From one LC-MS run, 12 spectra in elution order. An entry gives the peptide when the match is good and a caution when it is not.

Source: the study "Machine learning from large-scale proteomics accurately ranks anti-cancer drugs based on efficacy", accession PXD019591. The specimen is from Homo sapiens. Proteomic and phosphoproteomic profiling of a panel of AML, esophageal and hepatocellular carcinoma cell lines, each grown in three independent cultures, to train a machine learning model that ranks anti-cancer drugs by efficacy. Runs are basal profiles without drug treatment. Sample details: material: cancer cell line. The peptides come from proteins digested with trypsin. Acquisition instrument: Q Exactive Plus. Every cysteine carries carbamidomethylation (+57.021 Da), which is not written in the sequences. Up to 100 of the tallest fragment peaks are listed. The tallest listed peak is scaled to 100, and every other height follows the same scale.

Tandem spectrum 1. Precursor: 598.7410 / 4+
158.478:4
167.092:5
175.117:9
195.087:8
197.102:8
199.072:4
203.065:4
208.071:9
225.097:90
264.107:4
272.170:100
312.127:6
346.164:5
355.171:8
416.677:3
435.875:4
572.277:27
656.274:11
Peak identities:
175.117 → y1
272.170 → y2
225.097 → b2
312.127 → b3
572.277 → y6-98
355.171 → y7-98^2
197.102 → a2
167.092 → int(HG-28)
195.087 → int(HG)
203.065 → int(SD)
Ranked matches:
* SHSDASVGSHSSTESEHGSSS(+79.97)PR (moderate)
* SHSDASVGSHSSTESEHGS(+79.97)SSPR (very low)
* SHSDASVGSHSSTESEHGSS(+79.97)SPR (very low)

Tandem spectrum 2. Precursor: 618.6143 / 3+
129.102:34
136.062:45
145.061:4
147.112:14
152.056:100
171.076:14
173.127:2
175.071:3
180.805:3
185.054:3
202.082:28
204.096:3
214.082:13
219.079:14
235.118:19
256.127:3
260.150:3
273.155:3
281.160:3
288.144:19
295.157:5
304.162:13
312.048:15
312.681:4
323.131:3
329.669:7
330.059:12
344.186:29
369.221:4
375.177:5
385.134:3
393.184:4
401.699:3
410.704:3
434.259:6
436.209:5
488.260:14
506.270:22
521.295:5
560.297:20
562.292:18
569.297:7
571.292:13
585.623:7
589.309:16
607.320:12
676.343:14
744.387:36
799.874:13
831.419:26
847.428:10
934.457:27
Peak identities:
147.112 → y1
434.259 → y4
521.295 → y5
235.118 → b2
393.184 → b4
506.270 → b5
607.320 → b6
304.162 → b6^2
129.102 → y1-18
344.186 → y7-98^2
744.387 → y8-98
831.419 → y9-98
288.144 → b3-18
375.177 → b4-18
488.260 → b5-18
589.309 → b6-18
295.157 → b6-18^2
676.343 → b7-18
410.704 → b9-18^2
256.127 → int(PAS)
Ranked matches:
* HPASLTSSGSSGS(+79.97)PSSSIK (high)
PTMs: phosphorylation on S13; Calculated mass: 1852.8204 Da

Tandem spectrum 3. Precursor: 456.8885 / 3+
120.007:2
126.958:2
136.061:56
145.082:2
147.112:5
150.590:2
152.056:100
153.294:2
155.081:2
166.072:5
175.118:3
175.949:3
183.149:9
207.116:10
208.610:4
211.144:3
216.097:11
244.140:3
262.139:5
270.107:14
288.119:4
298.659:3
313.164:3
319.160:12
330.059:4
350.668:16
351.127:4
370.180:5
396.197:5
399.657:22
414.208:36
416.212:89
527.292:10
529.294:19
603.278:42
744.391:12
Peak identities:
147.112 → y1
262.139 → y2
319.160 → y3
416.212 → y4
208.610 → y4^2
529.294 → y5
744.391 → y7
244.140 → b2
313.164 → b3-98
414.208 → b4-98
527.292 → b5-98
270.107 → int(PGD)
Ranked matches:
* RSS(+79.97)TLSQLPGDK (moderate)
* RSST(+79.97)LSQLPGDK (very low)

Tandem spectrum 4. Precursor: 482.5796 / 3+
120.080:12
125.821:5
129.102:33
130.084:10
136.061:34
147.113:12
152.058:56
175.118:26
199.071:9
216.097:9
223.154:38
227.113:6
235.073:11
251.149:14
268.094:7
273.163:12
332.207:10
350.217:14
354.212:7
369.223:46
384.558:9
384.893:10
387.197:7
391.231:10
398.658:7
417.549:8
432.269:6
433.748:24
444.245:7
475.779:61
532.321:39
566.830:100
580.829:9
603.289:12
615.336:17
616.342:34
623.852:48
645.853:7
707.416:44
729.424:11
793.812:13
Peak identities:
175.118 → y1
369.223 → y3
707.416 → y7
354.212 → y7^2
475.779 → y9^2
532.321 → y10^2
216.097 → b2
566.830 → y11-98^2
623.852 → y12-98^2
199.071 → b2-17
Ranked matches:
* TNS(+79.97)LSRPGALPPR (very high)
PTMs: phosphorylation on S3; Calculated mass: 1444.7188 Da

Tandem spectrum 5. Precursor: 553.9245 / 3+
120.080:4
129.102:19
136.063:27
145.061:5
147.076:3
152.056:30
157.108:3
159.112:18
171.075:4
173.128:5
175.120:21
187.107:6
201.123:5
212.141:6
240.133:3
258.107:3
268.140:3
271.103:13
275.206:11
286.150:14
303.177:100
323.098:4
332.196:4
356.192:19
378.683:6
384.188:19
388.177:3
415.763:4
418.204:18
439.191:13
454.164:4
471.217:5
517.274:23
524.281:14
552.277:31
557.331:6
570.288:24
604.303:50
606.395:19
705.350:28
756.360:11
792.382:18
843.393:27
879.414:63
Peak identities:
175.120 → y1
303.177 → y2
418.204 → y3
517.274 → y4
604.303 → y5
705.350 → y6
792.382 → y7
879.414 → y8
145.061 → b2
157.108 → y1-18
286.150 → y2-17
271.103 → b4-98
384.188 → b5-98
471.217 → b6-98
570.288 → b7-98
159.112 → int(SV-28)
173.128 → int(IS-28)
187.107 → int(SV)
201.123 → int(IS)
Ranked matches:
* SGS(+79.97)GISVISSTSVDQR (low)
* SGSGIS(+79.97)VISSTSVDQR (very low)
* S(+79.97)GSGISVISSTSVDQR (very low)

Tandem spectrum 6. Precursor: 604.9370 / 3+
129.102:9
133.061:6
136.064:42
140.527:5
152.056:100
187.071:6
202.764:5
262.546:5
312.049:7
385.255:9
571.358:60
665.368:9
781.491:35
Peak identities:
385.255 → y3
571.358 → y5
781.491 → y7
Ranked matches:
* S(+79.97)QSSSNCSNPISVPLR (very low)
* SQS(+79.97)SSNCSNPISVPLR (very low)
* SQSSSNCS(+79.97)NPISVPLR (very low)
* SQSS(+79.97)SNCSNPISVPLR (very low)

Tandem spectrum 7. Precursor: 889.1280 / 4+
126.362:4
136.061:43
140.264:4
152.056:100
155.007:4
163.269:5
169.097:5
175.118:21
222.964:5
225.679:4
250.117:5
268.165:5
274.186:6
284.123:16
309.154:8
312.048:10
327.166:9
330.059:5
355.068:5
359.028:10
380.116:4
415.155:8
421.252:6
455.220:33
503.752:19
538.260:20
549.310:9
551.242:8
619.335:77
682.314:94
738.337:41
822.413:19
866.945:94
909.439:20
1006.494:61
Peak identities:
175.118 → y1
274.186 → y2
421.252 → y3
549.310 → y4
822.413 → y7
909.439 → y8
455.220 → y8^2
1006.494 → y9
503.752 → y9^2
415.155 → b5
682.314 → b8
538.260 → y10-98^2
169.097 → int(PA)
268.165 → int(PAV)
284.123 → int(DPA)
309.154 → int(PTQ-18)
327.166 → int(PTQ)
Ranked matches:
* GGQGDPAVPTQQPADPST(+79.97)PEQQNS(+79.97)PSGSEQFVR (low)
* GGQGDPAVPTQQPADPS(+79.97)TPEQQNS(+79.97)PSGSEQFVR (very low)
* GGQGDPAVPT(+79.97)QQPADPSTPEQQNS(+79.97)PSGSEQFVR (very low)

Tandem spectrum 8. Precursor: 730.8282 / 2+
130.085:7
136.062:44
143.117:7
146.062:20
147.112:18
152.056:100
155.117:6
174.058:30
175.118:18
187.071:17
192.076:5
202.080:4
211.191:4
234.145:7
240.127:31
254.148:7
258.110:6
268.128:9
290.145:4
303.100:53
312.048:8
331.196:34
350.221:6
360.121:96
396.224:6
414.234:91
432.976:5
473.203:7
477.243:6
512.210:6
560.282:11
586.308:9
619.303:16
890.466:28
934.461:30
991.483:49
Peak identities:
147.112 → y1
234.145 → y2
331.196 → y3
512.210 → y4
174.058 → b1
303.100 → b2
360.121 → b3
473.203 → b4
130.085 → y1-17
414.234 → y4-98
890.466 → y8-98
146.062 → a1
187.071 → int(EG)
202.080 → int(SN)
477.243 → int(SNFK)
Ranked matches:
* (+42.01)-MEGISNFKT(+79.97)PSK (very high)
PTMs: acetylation on the N-terminus and phosphorylation on T9; Calculated mass: 1459.6418 Da

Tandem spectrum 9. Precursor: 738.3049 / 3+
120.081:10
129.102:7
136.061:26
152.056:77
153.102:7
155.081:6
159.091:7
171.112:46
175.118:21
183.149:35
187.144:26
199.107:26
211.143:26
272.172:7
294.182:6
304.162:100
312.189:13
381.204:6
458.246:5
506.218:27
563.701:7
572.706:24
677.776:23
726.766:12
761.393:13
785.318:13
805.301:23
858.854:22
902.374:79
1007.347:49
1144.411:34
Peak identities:
175.118 → y1
304.162 → y2
506.218 → y4
726.766 → y12^2
199.107 → b2
312.189 → b3
805.301 → y7-98
1007.347 → y9-98
1144.411 → y10-98
572.706 → y10-98^2
677.776 → y12-98^2
785.318 → y14-98^2
858.854 → y15-98^2
902.374 → y16-98^2
294.182 → b3-18
171.112 → a2
183.149 → int(PL-28)
211.143 → int(PL)
120.081 → immonium F
Ranked matches:
* TPLSFTNPLHSDDS(+79.97)DSDER (high)
* TPLSFTNPLHS(+79.97)DDSDSDER (very low)
PTMs: phosphorylation on S14; Calculated mass: 2211.8958 Da

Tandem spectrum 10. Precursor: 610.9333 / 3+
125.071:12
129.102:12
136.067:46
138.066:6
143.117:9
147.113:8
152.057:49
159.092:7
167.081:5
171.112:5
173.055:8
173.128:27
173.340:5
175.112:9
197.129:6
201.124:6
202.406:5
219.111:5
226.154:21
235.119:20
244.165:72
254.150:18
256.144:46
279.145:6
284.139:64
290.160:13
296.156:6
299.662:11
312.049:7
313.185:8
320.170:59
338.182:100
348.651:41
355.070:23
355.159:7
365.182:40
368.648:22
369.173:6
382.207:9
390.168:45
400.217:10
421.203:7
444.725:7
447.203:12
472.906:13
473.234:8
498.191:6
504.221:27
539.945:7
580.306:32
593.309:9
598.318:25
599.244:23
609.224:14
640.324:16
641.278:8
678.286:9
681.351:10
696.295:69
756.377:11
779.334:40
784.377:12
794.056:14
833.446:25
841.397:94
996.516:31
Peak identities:
147.113 → y1
244.165 → y2
498.191 → y4
599.244 → y5
696.295 → y6
348.651 → y6^2
201.124 → b2
338.182 → b3
784.377 → b6
841.397 → b7
421.203 → b7^2
129.102 → y1-18
226.154 → y2-18
313.185 → y3-98
400.217 → y4-98
598.318 → y6-98
678.286 → y6-18
299.662 → y6-98^2
779.334 → y7-98
390.168 → y7-98^2
320.170 → b3-18
173.128 → a2
756.377 → a6
143.117 → int(GI-28)
171.112 → int(GI)
235.119 → int(HP)
256.144 → int(PW-28)
284.139 → int(PW)
447.203 → int(PWY)
504.221 → int(PWYG)
159.092 → immonium W
Ranked matches:
* SLHPWYGIT(+79.97)PTSS(+79.97)PK (high)
PTMs: phosphorylation on T9 and phosphorylation on S13; Calculated mass: 1829.7791 Da

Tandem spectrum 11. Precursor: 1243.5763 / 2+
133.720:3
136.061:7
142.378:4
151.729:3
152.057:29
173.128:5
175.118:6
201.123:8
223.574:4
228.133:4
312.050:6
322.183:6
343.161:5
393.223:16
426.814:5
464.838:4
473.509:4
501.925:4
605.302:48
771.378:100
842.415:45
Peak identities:
175.118 → y1
322.183 → y2
393.223 → y3
605.302 → y5
201.123 → b2
771.378 → y7-98
842.415 → y8-98
173.128 → a2
228.133 → int(VQ)
343.161 → int(VQD)
Ranked matches:
* SLVQDSLSTNSSDLVAPS(+79.97)PDAFR (high)
PTMs: phosphorylation on S18; Calculated mass: 2485.1374 Da

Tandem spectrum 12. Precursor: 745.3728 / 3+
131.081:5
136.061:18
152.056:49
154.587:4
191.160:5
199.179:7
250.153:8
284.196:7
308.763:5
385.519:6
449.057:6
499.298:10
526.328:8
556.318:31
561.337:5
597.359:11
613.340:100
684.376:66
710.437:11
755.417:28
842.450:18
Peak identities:
499.298 → y5
250.153 → y5^2
556.318 → y6
613.340 → y7
684.376 → y8
755.417 → y9
842.450 → y10
284.196 → b3
526.328 → b5
710.437 → b7
199.179 → a2
Ranked matches:
* LLGLELALS(+79.97)SDAESAAGGPAGVR (low)
* LLGLELALSS(+79.97)DAESAAGGPAGVR (low)